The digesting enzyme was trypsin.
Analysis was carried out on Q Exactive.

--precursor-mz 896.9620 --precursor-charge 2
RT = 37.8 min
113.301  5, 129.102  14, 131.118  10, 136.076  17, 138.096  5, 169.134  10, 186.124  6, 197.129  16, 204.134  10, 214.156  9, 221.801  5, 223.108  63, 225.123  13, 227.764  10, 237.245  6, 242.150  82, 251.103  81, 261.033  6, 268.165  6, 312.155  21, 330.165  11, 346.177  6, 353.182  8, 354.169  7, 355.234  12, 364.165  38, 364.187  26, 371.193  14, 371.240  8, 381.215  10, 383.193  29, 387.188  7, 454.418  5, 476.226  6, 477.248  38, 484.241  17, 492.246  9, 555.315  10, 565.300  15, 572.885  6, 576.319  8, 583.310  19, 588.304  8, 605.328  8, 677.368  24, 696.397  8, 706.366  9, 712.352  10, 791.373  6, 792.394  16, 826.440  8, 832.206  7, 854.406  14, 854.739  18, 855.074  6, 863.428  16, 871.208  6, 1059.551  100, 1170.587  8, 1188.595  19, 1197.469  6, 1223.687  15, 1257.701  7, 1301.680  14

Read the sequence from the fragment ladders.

The precursor's neutral mass is 1791.909 Da, given m/z 896.9620 and charge 2+.

For the y series, read from the C-terminus and start from water plus a proton (19.018):
y2 204.134: +185.116 = a gap that could be G + K
y3 364.165: +160.031 = C(+57.02)
y4 477.248: +113.083 = L/I
y5 576.319: +99.071 = V
y6 677.368: +101.049 = T
y7 792.394: +115.026 = D
y8 863.428: +71.034 = A
y10 1059.551: +196.123 = a gap that could be P + V
y11 1188.595: +129.044 = E
y12 1301.680: +113.085 = L/I
Remainder from the last y ion to MH+: 491.24 = an unread stretch

Reading the b ions from the N-terminus, with a proton (1.007) as the start:
b2 251.103: +250.096 = a gap that could be S + Y
b3 364.187: +113.084 = L/I
b4 492.246: +128.059 = Q
b5 605.328: +113.082 = L/I

The steps fix <250.096>LQLE<196.123>ADTVLC[Carbamidomethyl]<185.116>, where a mass stands for residues that they leave open. Any L could be I.

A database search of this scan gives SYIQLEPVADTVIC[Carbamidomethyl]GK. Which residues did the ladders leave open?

- SY: calculated 250.095, observed 250.096
- PV: calculated 196.121, observed 196.123
- GK: calculated 185.116, observed 185.116
The whole peptide comes to 1791.908 Da, against 1791.909 measured.

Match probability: 99%
Peaks accounted for:
  204.134 y(2)+ +GK
  364.165 y(3)+ +C[Carbamidomethyl]
  477.248 y(4)+ +I
  576.319 y(5)+ +V
  677.368 y(6)+ +T
  792.394 y(7)+ +D
  863.428 y(8)+ +A
  1059.551 y(10)+ +PV
  1188.595 y(11)+ +E
  1301.680 y(12)+ +L
  251.103 b(2)+ +SY
  364.187 b(3)+ +I
  492.246 b(4)+ +Q
  605.328 b(5)+ +L
  129.102 y(1)-H2O+
  186.124 y(2)-H2O+
  1170.587 y(11)-H2O+
  706.366 y(13)-H2O++
  346.177 b(3)-H2O+
  588.304 b(5)-NH3+
  223.108 a(2)+
  169.134 PV-CO internal
  197.129 PV internal
  214.156 IQ-CO internal
  242.150 IQ internal
  268.165 PVA internal
  353.182 QLE-H2O internal
  355.234 IQL internal
  371.193 QLE internal
  383.193 PVAD internal
  387.188 VADT internal
  484.241 PVADT internal
  583.310 PVADTV internal
  136.076 Y immonium